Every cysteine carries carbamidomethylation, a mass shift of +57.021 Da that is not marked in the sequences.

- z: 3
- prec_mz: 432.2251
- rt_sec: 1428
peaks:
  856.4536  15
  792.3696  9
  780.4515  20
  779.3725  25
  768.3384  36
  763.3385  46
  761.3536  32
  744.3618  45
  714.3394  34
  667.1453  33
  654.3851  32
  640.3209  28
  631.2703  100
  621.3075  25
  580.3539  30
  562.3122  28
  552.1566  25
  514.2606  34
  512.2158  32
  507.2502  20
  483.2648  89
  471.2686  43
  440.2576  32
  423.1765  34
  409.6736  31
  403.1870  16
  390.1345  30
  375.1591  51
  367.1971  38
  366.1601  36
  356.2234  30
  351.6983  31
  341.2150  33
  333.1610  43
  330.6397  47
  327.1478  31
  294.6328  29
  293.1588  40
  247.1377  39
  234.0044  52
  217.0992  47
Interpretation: TDDGKNLLAGYK
Confidence: fairly high
Close rivals: none found
Molecular formula: C56H91N15O20 | Theoretical neutral mass: 1293.6565 Da | Share of listed intensity explained: 12% | Backbone bonds with an ion: 3 of 11 | Source protein: Glycine--tRNA ligase beta subunit (glyS, A0A0H3C804) | Position in protein: 574-585 | Order taken from the database: T1-N6, L8-A9, G10-K12
Fragment matches: 367.1971 [y3]; 631.2703 [b6]; 744.3618 [b7]

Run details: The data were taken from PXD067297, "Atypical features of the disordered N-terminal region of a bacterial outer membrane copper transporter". Source organism: Caulobacter vibrioides NA1000. The sample: strain: NA1000; medium: PYE. Digested with trypsin. The instrument was timsTOF Pro.